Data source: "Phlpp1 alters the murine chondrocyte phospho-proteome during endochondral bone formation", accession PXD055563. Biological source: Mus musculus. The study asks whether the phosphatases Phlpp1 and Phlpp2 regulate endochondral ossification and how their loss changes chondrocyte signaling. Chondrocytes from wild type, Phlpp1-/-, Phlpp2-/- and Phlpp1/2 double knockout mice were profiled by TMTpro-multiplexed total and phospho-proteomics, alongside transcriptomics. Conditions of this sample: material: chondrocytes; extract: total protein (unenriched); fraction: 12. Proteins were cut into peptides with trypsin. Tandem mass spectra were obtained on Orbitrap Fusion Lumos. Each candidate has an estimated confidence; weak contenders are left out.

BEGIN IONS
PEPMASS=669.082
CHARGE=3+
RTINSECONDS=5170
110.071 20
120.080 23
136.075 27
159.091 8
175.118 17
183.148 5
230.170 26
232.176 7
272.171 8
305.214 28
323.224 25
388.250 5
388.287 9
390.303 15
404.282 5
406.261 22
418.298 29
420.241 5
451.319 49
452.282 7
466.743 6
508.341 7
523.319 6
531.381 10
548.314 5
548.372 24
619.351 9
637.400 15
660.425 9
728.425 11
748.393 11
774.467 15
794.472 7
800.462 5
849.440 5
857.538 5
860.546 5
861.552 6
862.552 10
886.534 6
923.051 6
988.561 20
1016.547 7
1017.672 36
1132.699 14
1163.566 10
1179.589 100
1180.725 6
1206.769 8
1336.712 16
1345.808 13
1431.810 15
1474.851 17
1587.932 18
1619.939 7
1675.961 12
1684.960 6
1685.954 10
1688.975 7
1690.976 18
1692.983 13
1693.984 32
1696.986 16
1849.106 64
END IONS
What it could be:
#1 [+304.2071]-IIENVDVITRPK[+304.2071]	0.99
Modifications: a TMTpro tag on the N-terminus and a TMTpro tag on K12; Backbone bonds with an ion: 8 of 11; Species: Mus musculus; Precursor neutral mass: 2004.224 Da
Ion assignments: 305.214: whole tag, 390.303: a_1, 418.298: b_1, 451.319: y_1, 531.381: b_2, 548.372: y_2, 660.425: b_3, 774.467: b_4, 794.472: y_11^2, 988.561: b_6, 1017.672: y_6, 1132.699: y_7, 1345.808: y_9, 1474.851: y_10, 1587.932: y_11